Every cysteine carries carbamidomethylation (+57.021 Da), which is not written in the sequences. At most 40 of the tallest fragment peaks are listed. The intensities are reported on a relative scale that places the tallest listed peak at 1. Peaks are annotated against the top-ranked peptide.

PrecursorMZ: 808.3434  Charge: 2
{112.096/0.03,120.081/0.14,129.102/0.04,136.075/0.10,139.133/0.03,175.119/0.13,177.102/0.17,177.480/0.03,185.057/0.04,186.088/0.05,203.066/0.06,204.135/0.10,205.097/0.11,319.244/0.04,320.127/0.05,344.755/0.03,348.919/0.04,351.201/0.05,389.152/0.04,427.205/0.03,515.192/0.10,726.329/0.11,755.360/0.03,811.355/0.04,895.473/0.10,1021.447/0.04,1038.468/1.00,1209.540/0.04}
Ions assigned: 1038.468 = y9; 177.102 = a2; 120.081 = immonium F; 726.329 = y6; 205.097 = b2; 204.135 = y2; 203.066 = internal-DS; 351.201 = y3; 320.127 = b3; 1209.540 = y11; 129.102 = y1-H2O; 1021.447 = y9-NH3; 185.057 = internal-DS-H2O; 389.152 = b4-H2O
Candidate: GFDSGNPSQCNTFGK (prob. 0.99)
Calculated mass: 1614.6733 Da
Share of listed intensity explained: 72%
Measured neutral mass: 1614.672 Da

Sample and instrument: The sample was prepared from Enterobacter cloacae. Recorded for this sample: strain: ATCC 23355; material: cell lysate; extract: streptavidin enrichment of click-labelled proteins. enzyme=trypsin. These spectra were measured on Q Exactive Plus. The software merged each recognised isotope cluster into one peak at charge 1.